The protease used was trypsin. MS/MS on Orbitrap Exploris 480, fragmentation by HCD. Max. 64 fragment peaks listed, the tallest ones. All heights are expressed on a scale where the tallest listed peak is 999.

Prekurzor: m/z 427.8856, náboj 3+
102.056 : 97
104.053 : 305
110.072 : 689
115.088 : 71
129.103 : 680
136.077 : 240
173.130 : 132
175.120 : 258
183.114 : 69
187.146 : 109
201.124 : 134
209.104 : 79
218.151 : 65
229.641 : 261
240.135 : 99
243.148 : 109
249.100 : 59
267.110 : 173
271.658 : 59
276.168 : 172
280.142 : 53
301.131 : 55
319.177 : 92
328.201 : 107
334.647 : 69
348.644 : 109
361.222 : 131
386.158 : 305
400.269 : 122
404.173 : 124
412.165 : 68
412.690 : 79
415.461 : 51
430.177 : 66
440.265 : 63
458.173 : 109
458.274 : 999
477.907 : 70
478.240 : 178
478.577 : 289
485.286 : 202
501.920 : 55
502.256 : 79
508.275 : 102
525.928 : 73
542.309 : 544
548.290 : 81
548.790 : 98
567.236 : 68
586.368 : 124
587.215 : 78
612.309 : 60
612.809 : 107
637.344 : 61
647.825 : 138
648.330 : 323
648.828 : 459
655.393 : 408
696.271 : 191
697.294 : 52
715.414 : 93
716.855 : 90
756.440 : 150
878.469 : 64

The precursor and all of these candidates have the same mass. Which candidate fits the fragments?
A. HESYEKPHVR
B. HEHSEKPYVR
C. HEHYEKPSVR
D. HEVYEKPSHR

Which one? C, HEHYEKPSVR. For the b and y ions, the match counts are 3 for A, 5 for B, 14 for C and 3 for D.

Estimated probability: 0.99
Assignments: y1 +R at 175.120, y3 +SV at 361.222, y4 +P at 458.274, y4²⁺ at 229.641, y5 +K at 586.368, y6 +E at 715.414, y7 +Y at 878.469, y8²⁺ +H at 508.275, b2 +HE at 267.110, b3 +H at 404.173, b4 +Y at 567.236, b5 +E at 696.271, b5²⁺ at 348.644, b6²⁺ +K at 412.690, y4-H2O at 440.265, b2-H2O at 249.100, b3-H2O at 386.158, internal EHY-H2O at 412.165, internal EHY at 430.177, imm. E at 102.056, imm. H at 110.072, imm. Y at 136.077